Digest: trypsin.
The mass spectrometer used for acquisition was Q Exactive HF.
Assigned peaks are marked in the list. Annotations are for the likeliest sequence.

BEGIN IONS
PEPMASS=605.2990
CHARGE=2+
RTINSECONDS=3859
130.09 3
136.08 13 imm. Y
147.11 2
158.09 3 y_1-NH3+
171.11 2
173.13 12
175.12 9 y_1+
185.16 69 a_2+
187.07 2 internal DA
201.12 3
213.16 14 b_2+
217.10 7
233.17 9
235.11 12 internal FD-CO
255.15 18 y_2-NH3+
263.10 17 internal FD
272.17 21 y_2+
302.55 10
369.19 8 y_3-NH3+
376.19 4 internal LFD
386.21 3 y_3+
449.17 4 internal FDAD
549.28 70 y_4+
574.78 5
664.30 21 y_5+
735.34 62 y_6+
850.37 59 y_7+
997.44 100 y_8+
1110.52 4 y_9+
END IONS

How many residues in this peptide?
Its length is 10 residues.

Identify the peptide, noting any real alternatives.
  VLFDADYNPR	very high, 99%

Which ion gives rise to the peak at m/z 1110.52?
m/z 1110.52: y_9+, the last 9 residues (LFDADYNPR), charge 1+.

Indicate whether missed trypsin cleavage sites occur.
Missed sites: 0.

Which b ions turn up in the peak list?
b2.

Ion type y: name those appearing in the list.
y1, y2, y3, y4, y5, y6, y7, y8 and y9.